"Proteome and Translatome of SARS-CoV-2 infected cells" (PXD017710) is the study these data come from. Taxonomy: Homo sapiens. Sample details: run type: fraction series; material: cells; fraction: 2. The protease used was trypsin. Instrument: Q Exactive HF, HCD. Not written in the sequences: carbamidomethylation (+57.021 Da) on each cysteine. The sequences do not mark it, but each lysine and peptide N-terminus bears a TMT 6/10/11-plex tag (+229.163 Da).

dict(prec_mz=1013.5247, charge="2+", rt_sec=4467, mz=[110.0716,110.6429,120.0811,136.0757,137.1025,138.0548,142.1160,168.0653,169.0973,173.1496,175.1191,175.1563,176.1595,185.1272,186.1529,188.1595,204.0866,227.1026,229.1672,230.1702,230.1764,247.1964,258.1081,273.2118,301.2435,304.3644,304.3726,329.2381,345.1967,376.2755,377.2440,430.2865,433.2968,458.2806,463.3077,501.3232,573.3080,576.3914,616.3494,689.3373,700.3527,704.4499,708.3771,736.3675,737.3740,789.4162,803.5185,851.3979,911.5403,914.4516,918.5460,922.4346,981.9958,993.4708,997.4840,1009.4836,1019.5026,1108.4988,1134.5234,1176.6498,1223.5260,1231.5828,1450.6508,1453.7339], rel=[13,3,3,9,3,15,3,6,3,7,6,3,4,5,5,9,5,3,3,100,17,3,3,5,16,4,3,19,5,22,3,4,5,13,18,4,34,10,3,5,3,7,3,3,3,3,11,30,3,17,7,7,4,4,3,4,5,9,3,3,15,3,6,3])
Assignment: VEDYDAADDVQLSK
Certainty: 99%
Mods: only the fixed ones
Error: +2.0 ppm
Cleavages seen: 13 of 13
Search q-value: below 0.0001
Assignments: 136.0757 = imm. Y; 230.1702 = cleaved tag; 258.1081 = int(DAA); 301.2435 = a1; 329.2381 = b1; 376.2755 = y1; 430.2865 = a2; 458.2806 = b2; 463.3077 = y2; 573.3080 = b3; 576.3914 = y3; 704.4499 = y4; 708.3771 = a4; 736.3675 = b4; 803.5185 = y5; 851.3979 = b5; 918.5460 = y6; 922.4346 = b6; 993.4708 = b7; 1108.4988 = b8; 1223.5260 = b9; 1450.6508 = b11; 1453.7339 = y11